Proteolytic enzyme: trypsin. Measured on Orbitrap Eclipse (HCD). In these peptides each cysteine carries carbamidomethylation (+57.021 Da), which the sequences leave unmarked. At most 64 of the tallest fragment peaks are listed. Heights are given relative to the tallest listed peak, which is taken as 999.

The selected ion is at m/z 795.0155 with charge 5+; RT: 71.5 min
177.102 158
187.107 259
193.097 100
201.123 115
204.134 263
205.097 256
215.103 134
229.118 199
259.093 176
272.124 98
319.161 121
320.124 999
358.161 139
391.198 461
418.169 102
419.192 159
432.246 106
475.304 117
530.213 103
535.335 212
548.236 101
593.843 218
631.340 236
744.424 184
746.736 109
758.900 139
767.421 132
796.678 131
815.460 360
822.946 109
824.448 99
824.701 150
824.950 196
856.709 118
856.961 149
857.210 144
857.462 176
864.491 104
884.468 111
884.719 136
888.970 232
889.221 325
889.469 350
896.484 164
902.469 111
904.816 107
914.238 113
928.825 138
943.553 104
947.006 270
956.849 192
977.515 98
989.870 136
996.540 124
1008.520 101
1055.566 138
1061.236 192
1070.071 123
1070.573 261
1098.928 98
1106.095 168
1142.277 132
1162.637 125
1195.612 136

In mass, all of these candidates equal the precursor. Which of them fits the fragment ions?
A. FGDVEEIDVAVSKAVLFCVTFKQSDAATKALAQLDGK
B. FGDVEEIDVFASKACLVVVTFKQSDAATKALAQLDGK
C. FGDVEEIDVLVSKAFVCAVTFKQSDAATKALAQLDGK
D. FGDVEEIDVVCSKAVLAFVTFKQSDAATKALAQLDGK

D, i.e. FGDVEEIDVVCSKAVLAFVTFKQSDAATKALAQLDGK. Looking at matched b and y ions, we get 20 for A, 20 for B, 20 for C and 22 for D.

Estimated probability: 99%
Fragment matches:
ion	m/z
a2	177.102
y2-NH3	187.107
internal VT	201.123
y2	204.134
b2	205.097
internal DV	215.103
internal VE	229.118
internal EE	259.093
internal GDV	272.124
y3	319.161
b3	320.124
internal VEE	358.161
a4	391.198
b4	419.192
y4	432.246
b5	548.236
y12++	593.843
y6	631.340
y7	744.424
y15++	758.900
y8	815.460
y16++	822.946
y17++	896.484
y9	943.553
y18++	947.006
y27+++	956.849
y28+++	989.870
y19++	996.540
y30+++	1061.236
y20++	1070.071
y20++ M+1	1070.573
y31+++	1098.928